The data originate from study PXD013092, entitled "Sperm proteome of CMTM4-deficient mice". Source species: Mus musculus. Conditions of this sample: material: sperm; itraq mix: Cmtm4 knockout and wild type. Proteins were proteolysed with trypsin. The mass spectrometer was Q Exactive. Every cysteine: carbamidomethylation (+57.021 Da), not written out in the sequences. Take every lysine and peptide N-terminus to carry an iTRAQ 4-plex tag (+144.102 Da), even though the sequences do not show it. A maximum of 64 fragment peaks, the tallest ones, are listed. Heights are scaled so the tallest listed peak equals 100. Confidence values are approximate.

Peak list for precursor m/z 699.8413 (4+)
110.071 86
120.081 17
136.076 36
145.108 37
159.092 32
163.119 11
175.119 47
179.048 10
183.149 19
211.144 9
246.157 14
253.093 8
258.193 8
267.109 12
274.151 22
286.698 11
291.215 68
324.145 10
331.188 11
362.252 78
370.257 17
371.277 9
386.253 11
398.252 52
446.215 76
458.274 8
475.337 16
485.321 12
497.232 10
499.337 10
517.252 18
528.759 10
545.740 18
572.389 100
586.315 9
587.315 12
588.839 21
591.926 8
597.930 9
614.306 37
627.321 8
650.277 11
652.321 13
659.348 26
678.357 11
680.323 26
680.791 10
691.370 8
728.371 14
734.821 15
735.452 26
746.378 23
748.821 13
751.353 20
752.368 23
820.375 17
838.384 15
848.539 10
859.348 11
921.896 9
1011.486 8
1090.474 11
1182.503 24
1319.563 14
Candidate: EWGYASHN[+0.9840]GPDHWHELYPIAK, 98%
Modified residues: deamidation on N8
Calculated mass: 2795.3336 Da
Backbone bonds with an ion: 13 of 20
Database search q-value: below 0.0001
Source protein: Carbonic anhydrase 3 (Ca3, P16015)
Residues: 4-24
Protein's organism: Mus musculus
Residues whose order the peaks leave open: W2-G3, H7-N8, G9-H12, W13-E15
Peak identities: 110.071: H immonium | 136.076: Y immonium | 145.108: intact tag | 159.092: W immonium | 183.149: internal-PI-CO | 211.144: internal-PI | 246.157: a1 | 253.093: internal-HN[+0.9840] | 267.109: internal-HE | 274.151: b1 | 286.698: y4^2 | 291.215: y1 | 324.145: internal-HW | 362.252: y2 | 475.337: y3 | 517.252: b3 | 545.740: b8^2 | 572.389: y4 | 650.277: b15^3 | 652.321: a4 | 680.323: b4 | 735.452: y5 | 748.821: b12^2 | 751.353: b5 | 820.375: b6-H2O | 838.384: b6 | 848.539: y6 | 1090.474: b8